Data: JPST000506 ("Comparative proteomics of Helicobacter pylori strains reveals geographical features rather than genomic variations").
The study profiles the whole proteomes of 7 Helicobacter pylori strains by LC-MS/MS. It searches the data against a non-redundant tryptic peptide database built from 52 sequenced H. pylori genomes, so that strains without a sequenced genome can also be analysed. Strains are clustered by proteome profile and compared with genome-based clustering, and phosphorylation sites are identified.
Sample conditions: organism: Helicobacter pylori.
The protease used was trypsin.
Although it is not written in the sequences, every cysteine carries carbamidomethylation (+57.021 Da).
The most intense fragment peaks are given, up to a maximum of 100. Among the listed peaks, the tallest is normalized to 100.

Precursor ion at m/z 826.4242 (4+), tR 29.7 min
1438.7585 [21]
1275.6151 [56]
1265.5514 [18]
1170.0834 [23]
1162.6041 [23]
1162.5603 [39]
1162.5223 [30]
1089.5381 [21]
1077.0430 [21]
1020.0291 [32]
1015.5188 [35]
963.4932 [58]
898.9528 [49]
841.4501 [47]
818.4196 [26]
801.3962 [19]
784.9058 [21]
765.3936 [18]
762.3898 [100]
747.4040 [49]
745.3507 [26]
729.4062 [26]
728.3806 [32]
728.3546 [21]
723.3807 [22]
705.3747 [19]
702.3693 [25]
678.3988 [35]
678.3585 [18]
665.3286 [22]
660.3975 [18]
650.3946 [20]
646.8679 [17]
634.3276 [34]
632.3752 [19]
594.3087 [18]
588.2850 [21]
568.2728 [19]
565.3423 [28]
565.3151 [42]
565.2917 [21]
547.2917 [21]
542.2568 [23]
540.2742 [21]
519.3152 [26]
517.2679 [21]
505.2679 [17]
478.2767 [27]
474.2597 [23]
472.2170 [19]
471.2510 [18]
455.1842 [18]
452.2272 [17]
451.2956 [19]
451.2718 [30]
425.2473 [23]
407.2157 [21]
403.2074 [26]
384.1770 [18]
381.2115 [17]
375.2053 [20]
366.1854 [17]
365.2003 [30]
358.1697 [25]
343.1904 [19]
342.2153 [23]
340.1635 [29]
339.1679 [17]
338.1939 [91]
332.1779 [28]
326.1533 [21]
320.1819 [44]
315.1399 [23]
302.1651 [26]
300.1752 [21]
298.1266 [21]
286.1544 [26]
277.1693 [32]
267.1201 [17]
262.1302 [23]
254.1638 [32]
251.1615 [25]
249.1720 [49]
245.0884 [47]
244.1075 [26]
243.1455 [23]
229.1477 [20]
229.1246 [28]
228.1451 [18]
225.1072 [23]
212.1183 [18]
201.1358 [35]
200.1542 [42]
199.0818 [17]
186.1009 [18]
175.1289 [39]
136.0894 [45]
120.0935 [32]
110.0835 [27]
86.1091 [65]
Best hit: LSHLSLNAKDANLEDLLYLFNRPAYANAR
Assignment confidence: 99%
Modified residues: none | Formula: C148H232N42O44 | Cleavages seen: 16 of 28 | Organism: Helicobacter pylori | Residues whose order the peaks leave open: L1-H3, S5-N7, A8-K9, L19-R22, Y25-R29
Assigned peaks: {"594.3087": "y5+", "665.3286": "y6+", "762.3898": "y7+", "646.8679": "y11++", "728.3806": "y12++", "784.9058": "y13++", "841.4501": "y14++", "898.9528": "y15++", "963.4932": "y16++", "1020.0291": "y17++", "1077.0430": "y18++", "1170.0834": "y20++", "338.1939": "b3+", "451.2718": "b4+", "765.3936": "b7+", "540.2742": "b10++", "228.1451": "y2-H2O+", "229.1246": "y2-NH3+", "745.3507": "y7-NH3+", "1015.5188": "y9-NH3+", "1162.5603": "y10-NH3+", "1275.6151": "y11-NH3+", "1438.7585": "y12-NH3+", "320.1819": "b3-H2O+", "747.4040": "b7-H2O+", "818.4196": "b8-H2O+", "474.2597": "b9-NH3++", "375.2053": "int LFN", "505.2679": "int DLLY"}